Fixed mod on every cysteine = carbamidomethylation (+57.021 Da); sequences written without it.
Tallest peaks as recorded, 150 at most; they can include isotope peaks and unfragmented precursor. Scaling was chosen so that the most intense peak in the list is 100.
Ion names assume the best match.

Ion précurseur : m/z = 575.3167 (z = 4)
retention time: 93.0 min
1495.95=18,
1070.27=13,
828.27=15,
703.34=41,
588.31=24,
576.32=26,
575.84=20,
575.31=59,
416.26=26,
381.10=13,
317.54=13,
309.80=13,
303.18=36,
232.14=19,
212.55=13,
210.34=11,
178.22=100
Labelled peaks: y2 = 232.14, y3 = 303.18, y4 = 416.26, y6 = 588.31, y7 = 703.34
Candidate sequences:
* RAIEK[GG]LAVEALSSLDGDLAGR | highly likely, 90%
Modified residues: a diglycine remnant of ubiquitin on K5 | Matched intensity: 32% | Species: Homo sapiens | Measured neutral mass: 2297.238 Da

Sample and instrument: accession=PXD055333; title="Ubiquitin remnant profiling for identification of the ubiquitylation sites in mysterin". Derived from Homo sapiens. Conditions of this sample: strain: HEK293T; material: cells; genotype: mysterin RING finger mutant (H4014N) overexpression; extract: K-ε-GG ubiquitin remnant peptide enrichment. The peptides result from digestion with trypsin. Fragmentation by HCD; spectra measured on Orbitrap Fusion Lumos.